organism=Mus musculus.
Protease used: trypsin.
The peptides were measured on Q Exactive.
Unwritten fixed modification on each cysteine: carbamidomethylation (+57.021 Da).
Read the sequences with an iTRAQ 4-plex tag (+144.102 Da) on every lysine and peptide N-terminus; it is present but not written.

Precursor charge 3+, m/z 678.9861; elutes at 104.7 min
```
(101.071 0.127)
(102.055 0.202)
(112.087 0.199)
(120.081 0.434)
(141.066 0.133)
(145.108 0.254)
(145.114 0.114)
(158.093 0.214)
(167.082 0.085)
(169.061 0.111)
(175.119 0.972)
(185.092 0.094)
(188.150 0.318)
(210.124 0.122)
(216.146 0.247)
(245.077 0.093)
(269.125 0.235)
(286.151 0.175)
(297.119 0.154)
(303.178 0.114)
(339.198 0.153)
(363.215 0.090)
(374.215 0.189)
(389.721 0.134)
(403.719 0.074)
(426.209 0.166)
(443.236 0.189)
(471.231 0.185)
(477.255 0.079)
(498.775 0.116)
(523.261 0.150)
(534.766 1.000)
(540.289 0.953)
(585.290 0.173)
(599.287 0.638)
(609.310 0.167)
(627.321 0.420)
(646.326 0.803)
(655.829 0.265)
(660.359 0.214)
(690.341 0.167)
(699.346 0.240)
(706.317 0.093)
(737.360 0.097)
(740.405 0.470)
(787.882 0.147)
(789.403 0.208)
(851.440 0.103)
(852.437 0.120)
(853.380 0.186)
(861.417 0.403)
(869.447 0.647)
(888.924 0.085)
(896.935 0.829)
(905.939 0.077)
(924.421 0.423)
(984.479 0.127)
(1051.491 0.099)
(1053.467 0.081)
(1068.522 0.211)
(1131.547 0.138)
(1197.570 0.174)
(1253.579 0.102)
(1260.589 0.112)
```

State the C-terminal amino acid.
The residue is arginine (R).

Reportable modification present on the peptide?
Yes, this peptide carries phosphorylation on S13.

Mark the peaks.
175.119,y1
303.178,y2
374.215,y3
216.146,b1
363.215,b2
339.198,b5++
403.719,b6++
477.255,b7++
1068.522,b8
534.766,b8++
1197.570,b9
599.287,b9++
655.829,b10++
699.346,b11++
158.093,y1-NH3
286.151,y2-NH3
443.236,y4-H3PO4
540.289,y5-H3PO4
627.321,y6-H3PO4
740.405,y7-H3PO4
869.447,y8-H3PO4
984.479,y9-H3PO4
1131.547,y10-H3PO4
1260.589,y11-H3PO4
737.360,y13-H3PO4++
787.882,y14-H3PO4++
861.417,y15-H3PO4++
660.359,b5-NH3
789.403,b6-NH3
1051.491,b8-NH3
690.341,b11-H2O++
188.150,a1
646.326,prec-H3PO4+++
167.082,internal SP-H2O
185.092,internal SP
245.077,internal DE
101.071,Imm-Q
102.055,Imm-E
112.087,Imm-R-NH3
120.081,Imm-F
145.108,whole tag

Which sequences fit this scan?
{"AFTGREFDELSPS(+79.97)AQR": "98%"}

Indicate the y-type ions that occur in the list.
y1, y2 and y3.

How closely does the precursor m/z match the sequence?
From the calculated m/z, 678.9849, an error of +1.7 ppm follows.

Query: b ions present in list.
b1, b2, b5, b6, b7, b8, b9, b10 and b11.

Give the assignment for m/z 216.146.
The ion b1 gives the peak at m/z 216.146; it corresponds to the first residue (A), charge 1+.